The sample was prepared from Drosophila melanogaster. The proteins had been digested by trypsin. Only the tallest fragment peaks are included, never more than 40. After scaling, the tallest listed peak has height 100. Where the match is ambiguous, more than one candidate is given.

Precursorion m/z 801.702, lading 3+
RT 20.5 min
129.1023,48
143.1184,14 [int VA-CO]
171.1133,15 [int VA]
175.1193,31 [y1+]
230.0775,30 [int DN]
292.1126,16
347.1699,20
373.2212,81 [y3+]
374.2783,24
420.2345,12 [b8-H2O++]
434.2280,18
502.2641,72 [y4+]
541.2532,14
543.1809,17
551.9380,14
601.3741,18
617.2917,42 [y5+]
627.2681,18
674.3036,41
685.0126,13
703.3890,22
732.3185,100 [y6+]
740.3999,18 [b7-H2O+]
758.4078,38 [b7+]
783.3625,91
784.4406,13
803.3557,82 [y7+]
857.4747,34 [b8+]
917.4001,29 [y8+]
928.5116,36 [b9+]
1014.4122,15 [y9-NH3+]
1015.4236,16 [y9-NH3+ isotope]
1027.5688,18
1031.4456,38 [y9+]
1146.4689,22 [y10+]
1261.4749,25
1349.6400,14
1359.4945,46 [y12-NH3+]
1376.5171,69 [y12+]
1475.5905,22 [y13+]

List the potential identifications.
LKQEASTVAVDDDNNADDEPTR, secure, 98%

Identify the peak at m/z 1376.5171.
The ion y12+ gives the peak at m/z 1376.5171; it corresponds to the last 12 residues (DDDNNADDEPTR), charge 1+.

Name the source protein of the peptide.
RNA helicase (Mtr4, Q9Y134), residues 73 to 94.